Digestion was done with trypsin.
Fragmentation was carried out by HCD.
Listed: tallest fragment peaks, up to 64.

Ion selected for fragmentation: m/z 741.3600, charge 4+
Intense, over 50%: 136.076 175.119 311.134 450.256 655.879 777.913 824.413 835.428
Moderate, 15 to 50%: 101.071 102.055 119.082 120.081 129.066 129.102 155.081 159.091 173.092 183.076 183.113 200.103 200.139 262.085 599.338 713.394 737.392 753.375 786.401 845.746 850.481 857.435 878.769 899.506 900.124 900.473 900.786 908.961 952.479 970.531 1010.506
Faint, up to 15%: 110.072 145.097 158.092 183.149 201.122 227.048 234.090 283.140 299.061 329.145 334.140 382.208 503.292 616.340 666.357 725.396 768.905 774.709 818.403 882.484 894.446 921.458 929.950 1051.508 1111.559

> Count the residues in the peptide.
It contains 26 residues.

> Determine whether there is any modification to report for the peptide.
Yes, namely oxidation on M8.

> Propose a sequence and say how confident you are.
#1 EAQVNVRM[Oxidation]DSFDEDLARPSGLLAQER [high]

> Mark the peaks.
101.071 -> Imm-Q; 102.055 -> a1; 120.081 -> Imm-F; 158.092 -> y1-NH3; 173.092 -> a2; 175.119 -> y1; 183.076 -> b2-H2O; 200.103 -> AQ internal; 311.134 -> b3-H2O; 329.145 -> b3; 599.338 -> y11++; 616.340 -> y5; 655.879 -> y12++; 713.394 -> y13++; 768.905 -> y14-H2O++; 774.709 -> y20+++; 777.913 -> y14++; 835.428 -> y15++; 845.746 -> y22+++; 878.769 -> y23+++; 908.961 -> y16++; 921.458 -> y24+++; 952.479 -> y17++; 970.531 -> y9
Likely interfering peptide: GEWTC[Carbamidomethyl]IAYSQLR, 2+, precursor 742.35. Ions: 503.292 -> y4; 666.357 -> y5; 737.392 -> y6; 850.481 -> y7; 1010.506 -> y8; 1111.559 -> y9